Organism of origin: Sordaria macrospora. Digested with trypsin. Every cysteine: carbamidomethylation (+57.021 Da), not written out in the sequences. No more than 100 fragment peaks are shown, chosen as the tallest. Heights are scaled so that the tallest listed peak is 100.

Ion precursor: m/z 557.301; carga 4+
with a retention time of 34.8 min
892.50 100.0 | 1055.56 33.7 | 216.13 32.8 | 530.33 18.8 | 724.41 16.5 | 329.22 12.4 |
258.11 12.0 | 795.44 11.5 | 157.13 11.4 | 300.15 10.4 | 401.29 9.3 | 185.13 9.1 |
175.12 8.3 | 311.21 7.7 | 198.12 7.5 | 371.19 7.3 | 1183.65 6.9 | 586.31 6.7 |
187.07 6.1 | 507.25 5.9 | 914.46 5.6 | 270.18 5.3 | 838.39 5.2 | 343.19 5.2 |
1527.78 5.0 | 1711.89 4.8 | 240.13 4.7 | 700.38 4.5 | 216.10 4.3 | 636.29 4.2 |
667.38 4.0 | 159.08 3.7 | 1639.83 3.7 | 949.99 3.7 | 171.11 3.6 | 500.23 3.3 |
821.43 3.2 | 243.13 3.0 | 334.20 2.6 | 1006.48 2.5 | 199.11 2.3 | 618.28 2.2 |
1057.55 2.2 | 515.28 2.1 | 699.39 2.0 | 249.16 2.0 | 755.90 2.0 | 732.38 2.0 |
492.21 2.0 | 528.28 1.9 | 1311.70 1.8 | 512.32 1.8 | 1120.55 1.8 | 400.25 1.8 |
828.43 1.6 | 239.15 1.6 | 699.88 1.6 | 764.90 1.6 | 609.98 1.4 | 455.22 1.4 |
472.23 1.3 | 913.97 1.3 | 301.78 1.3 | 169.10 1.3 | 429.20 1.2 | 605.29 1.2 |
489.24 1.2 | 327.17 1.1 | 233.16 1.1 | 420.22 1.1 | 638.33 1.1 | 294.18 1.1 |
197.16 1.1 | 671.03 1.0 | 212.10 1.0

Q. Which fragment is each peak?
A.
y1 +R: 175.12
y3 +II: 401.29
y4 +E: 530.33
y5 +H: 667.38
y5²⁺: 334.20
y6 +G: 724.41
y7 +A: 795.44
y8 +P: 892.50
y9 +Y: 1055.56
y9²⁺: 528.28
y10 +K: 1183.65
y11 +Q: 1311.70
y12²⁺ +S: 699.88
y13 +E: 1527.78
y15 +AL: 1711.89
y16²⁺ +D: 913.97
y18³⁺ +IA: 671.03
b2 +SK: 216.13
b3 +I: 329.22
b4 +A: 400.25
b5 +D: 515.28
b6 +A: 586.31
b7 +L: 699.39
y4-H2O: 512.32
y13-NH3²⁺: 755.90
b2-H2O: 198.12
b2-NH3: 199.11
b3-H2O: 311.21
internal-AD-CO: 159.08
internal-PA: 169.10
internal-IA: 185.13
internal-AD: 187.07
internal-SQ: 216.10
internal-LE: 243.13
internal-ADA: 258.11
internal-IAD: 300.15
internal-IADA: 371.19
internal-QKY: 420.22
internal-DALE: 429.20
internal-PAGHE: 492.21
internal-SQKY: 507.25

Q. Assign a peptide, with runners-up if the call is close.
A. SKIADALESQKYPAGHEIIR, probability 99%

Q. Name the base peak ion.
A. The ion y8 accounts for m/z 892.50: the last 8 residues (PAGHEIIR), charge 1+.

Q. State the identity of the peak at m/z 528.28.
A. Ion y9²⁺ is the peak at m/z 528.28: the last 9 residues (YPAGHEIIR), charge 2+.